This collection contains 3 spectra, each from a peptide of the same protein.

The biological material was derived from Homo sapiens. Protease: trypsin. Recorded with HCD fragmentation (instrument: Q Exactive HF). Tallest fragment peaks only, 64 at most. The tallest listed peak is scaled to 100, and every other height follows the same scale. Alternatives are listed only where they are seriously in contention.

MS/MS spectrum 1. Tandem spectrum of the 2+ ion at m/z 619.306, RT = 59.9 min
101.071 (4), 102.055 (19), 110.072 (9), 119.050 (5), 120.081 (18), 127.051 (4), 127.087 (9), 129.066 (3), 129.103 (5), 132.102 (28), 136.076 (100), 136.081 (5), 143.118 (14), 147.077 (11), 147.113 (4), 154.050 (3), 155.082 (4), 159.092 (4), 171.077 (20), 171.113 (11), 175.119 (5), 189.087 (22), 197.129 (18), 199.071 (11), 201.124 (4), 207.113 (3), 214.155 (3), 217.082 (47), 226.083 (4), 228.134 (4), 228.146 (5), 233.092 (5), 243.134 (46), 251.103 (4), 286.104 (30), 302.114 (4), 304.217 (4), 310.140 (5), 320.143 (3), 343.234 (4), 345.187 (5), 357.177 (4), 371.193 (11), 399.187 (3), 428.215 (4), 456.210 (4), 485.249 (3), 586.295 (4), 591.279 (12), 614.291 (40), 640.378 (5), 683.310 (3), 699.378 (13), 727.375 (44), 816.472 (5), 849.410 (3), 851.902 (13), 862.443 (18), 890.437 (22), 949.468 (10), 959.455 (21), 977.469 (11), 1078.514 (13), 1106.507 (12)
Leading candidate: ARQEELYSEL (99%)
Identified fragments: 132.102 -> y1; 228.146 -> b2; 485.249 -> b4; 614.291 -> b5; 727.375 -> b6; 890.437 -> b7; 977.469 -> b8; 1106.507 -> b9; 243.134 -> y2-H2O; 959.455 -> b8-H2O; 586.295 -> a5; 699.378 -> a6; 862.443 -> a7; 1078.514 -> a9; 189.087 -> SE-CO internal; 199.071 -> SE-H2O internal; 217.082 -> SE internal; 233.092 -> YS-H2O internal; 251.103 -> YS internal; 101.071 -> Q immonium; 102.055 -> E immonium; 136.076 -> Y immonium

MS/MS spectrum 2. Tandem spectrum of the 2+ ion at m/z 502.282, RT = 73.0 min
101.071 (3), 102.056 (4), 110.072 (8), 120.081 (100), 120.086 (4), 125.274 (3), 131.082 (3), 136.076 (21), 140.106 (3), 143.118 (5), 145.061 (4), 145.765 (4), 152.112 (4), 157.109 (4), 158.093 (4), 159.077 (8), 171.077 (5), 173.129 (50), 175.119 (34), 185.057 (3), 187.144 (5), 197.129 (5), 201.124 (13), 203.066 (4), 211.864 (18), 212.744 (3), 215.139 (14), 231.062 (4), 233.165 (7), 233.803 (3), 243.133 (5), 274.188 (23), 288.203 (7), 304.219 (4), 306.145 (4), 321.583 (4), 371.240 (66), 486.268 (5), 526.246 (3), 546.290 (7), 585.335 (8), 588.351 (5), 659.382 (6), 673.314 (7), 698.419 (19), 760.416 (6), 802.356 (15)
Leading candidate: TGFLVDPVR (99%)
Identified fragments: 175.119 -> y1; 274.188 -> y2; 371.240 -> y3; 486.268 -> y4; 585.335 -> y5; 698.419 -> y6; 159.077 -> b2; 306.145 -> b3; 157.109 -> y1-H2O; 158.093 -> y1-NH3; 131.082 -> a2; 197.129 -> PV internal; 120.081 -> F immonium

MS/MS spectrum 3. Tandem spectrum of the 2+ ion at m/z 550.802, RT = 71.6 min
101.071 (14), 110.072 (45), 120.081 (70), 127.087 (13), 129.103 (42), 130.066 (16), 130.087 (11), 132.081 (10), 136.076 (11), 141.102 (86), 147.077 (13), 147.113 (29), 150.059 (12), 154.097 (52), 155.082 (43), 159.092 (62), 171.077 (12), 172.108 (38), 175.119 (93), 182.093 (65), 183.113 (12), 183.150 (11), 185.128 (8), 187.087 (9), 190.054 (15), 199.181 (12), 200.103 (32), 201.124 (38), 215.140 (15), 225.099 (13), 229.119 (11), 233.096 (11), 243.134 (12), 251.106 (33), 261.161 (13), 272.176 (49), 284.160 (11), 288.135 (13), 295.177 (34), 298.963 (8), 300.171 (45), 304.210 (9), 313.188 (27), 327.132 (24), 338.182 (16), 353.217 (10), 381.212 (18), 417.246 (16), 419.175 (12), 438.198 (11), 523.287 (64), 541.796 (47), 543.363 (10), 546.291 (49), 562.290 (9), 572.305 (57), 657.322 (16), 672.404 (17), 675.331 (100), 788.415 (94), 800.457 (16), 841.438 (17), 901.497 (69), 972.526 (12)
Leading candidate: QALLEEIER (99%)
Identified fragments: 175.119 -> y1; 417.246 -> y3; 546.291 -> y4; 675.331 -> y5; 788.415 -> y6; 901.497 -> y7; 200.103 -> b2; 313.188 -> b3; 657.322 -> y5-H2O; 182.093 -> b2-H2O; 295.177 -> b3-H2O; 101.071 -> a1; 172.108 -> a2; 541.796 -> p-H2O^2

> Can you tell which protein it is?
Plectin (PLEC, Q15149).